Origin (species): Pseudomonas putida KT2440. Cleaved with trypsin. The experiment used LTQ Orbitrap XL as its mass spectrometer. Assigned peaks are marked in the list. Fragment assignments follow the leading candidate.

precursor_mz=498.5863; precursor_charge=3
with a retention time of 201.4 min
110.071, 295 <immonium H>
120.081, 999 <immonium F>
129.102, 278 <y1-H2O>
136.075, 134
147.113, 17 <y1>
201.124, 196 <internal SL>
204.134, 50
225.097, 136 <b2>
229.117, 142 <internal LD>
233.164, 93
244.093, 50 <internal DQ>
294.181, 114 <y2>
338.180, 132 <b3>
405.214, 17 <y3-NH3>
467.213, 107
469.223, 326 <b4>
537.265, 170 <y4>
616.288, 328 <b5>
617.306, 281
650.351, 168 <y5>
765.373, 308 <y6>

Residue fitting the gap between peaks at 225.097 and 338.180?
Observed difference: 113.083. Matching residue: leucine or isoleucine (L/I). Residue mass: 113.084.

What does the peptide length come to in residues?
12 residues.

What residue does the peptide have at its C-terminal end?
K, that is, lysine.

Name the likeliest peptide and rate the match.
HSLMFLDLDQFK, firm, 99%

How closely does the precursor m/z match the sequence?
A theoretical m/z of 498.5868 puts the error at -0.9 ppm.

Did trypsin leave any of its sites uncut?
No, none.

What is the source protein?
Diguanylate cyclase with phosphodiesterase domain (yegE, Q88M14), residues 429 to 440.